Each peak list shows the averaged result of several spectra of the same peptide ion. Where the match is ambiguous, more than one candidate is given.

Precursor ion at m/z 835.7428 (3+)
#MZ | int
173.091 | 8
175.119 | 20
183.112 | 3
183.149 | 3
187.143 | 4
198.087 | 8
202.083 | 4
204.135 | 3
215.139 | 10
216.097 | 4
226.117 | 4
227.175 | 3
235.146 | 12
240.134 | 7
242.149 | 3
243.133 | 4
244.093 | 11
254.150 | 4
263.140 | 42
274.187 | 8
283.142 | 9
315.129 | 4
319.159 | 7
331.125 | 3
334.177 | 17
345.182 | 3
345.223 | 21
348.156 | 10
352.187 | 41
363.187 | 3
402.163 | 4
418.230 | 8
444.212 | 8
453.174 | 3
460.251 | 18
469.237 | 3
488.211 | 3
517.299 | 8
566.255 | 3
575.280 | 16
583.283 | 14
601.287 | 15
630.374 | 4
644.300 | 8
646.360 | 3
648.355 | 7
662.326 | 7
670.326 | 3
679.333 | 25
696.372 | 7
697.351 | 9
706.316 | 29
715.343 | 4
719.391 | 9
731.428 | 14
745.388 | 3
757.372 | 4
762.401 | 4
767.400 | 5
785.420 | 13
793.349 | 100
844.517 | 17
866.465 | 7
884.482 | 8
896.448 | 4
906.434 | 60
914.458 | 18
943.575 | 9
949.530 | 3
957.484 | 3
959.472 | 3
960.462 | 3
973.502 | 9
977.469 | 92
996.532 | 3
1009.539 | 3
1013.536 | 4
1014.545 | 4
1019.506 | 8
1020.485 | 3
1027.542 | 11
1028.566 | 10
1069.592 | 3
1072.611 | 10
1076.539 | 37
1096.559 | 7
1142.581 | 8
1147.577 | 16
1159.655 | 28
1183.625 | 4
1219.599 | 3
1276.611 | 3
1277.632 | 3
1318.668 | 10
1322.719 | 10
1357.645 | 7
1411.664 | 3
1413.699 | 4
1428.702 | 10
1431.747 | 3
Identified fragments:
- 175.119: y1 +R
- 274.187: y2 +V
- 345.223: y3 +A
- 460.251: y4 +D
- 575.280: y5 +D
- 706.316: y6 +M
- 793.349: y7 +S
- 906.434: y8 +L
- 977.469: y9 +A
- 1076.539: y10 +V
- 1147.577: y11 +A
- 1276.611: y12 +E
- 216.097: b3 +ASG
- 488.211: b6 +ANS
- 601.287: b7 +I
- 785.420: b9 +LA
- 914.458: b10 +E
- 1027.542: b11 +L
- 959.472: y9-H2O
- 198.087: b3-H2O
- 583.283: b7-H2O
- 696.372: b8-H2O
- 697.351: b8-NH3
- 767.400: b9-H2O
- 1096.559: b12-H2O
- 1411.664: b15-H2O
- 202.083: int NS
- 215.139: int EL-CO
- 227.175: int IL
- 242.149: int AVA
- 243.133: int EL
- 960.462: y9-H2O+i
- 1277.632: y12+i
Best match: ASGANSILAELSN[Deamidated]EAVALSMDDAVR, probability 99%
Modified residues: deamidation on N13; Formula: C103H173N29O41S; Explained intensity: 52%; Protein's organism: Escherichia coli

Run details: Sample organism: Escherichia coli. How were the ions fragmented? By HCD.